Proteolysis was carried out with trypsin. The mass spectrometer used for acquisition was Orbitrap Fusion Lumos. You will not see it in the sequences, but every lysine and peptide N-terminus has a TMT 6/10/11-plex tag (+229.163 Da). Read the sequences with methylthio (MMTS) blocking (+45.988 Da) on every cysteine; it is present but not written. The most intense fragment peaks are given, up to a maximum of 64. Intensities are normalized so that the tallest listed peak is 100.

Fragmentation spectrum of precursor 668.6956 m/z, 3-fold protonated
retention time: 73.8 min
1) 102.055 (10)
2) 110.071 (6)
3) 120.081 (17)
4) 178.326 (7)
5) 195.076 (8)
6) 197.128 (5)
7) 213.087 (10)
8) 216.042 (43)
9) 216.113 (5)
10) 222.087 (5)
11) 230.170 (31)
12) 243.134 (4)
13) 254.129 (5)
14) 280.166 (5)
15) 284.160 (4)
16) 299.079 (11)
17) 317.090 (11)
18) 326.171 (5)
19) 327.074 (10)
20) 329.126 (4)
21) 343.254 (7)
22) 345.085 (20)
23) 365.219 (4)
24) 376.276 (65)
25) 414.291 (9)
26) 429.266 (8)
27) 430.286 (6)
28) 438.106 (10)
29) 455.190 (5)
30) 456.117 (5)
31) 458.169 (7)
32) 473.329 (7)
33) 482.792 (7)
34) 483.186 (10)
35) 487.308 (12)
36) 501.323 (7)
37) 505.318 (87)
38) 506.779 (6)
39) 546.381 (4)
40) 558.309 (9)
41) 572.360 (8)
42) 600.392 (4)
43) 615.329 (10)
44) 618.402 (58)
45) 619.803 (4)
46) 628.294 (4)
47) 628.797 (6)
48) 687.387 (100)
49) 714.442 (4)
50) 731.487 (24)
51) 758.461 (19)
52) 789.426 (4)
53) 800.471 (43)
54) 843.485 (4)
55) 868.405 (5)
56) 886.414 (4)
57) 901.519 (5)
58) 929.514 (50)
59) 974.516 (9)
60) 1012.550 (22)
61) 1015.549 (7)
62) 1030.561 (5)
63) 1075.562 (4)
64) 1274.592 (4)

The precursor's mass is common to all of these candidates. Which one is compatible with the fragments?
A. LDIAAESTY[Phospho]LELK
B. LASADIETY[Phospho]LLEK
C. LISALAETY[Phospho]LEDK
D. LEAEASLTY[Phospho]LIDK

B; LASADIETY[Phospho]LLEK. Matches (b and y ions) = 8 for A, 14 for B, 2 for C and 2 for D.

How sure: 99%
Fragment assignments: {"376.276": "y1+", "505.318": "y2+", "618.402": "y3+", "731.487": "y4+", "974.516": "y5+", "1075.562": "y6+", "343.254": "b1+", "414.291": "b2+", "501.323": "b3+", "572.360": "b4+", "687.387": "b5+", "800.471": "b6+", "929.514": "b7+", "1030.561": "b8+", "487.308": "y2-H2O+", "600.392": "y3-H2O+", "1012.550": "b8-H2O+", "473.329": "a3+", "901.519": "a7+", "243.134": "int IE", "317.090": "int TY[Phospho]-CO", "327.074": "int TY[Phospho]-H2O", "345.085": "int TY[Phospho]", "458.169": "int TY[Phospho]L", "102.055": "immonium E", "216.042": "immonium Y(ph)", "230.170": "tag ion"}